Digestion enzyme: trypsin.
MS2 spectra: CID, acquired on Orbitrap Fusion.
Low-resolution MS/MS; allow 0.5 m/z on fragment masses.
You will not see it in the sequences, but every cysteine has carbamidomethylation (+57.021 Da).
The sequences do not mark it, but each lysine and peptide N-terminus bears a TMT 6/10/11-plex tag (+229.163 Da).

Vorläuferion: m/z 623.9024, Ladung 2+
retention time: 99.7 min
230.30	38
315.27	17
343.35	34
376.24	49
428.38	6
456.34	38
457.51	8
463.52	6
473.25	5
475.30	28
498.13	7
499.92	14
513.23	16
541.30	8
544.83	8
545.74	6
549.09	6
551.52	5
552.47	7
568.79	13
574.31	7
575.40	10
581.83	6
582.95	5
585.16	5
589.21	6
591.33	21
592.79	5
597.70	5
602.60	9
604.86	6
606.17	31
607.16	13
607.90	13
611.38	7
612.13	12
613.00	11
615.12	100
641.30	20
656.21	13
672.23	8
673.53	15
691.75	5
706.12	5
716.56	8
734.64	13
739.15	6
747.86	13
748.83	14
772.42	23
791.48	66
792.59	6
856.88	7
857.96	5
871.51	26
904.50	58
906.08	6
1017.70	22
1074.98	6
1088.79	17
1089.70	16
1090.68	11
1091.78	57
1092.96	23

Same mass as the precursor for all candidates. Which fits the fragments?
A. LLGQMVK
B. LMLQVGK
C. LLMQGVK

Best fit: A

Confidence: 99%
Fragment assignments: a_1 at 315.27 | b_1 at 343.35 | y_1 at 376.24 | a_2 at 428.38 | b_2 at 456.34 | b_2+i at 457.51 | y_2 at 475.30 | b_3 at 513.23 | y_3 at 606.17 | y_3+i at 607.16 | prec-H2O(2+) at 615.12 | b_4 at 641.30 | b_5 at 772.42 | y_5 at 791.48 | y_5+i at 792.59 | b_6 at 871.51 | y_6 at 904.50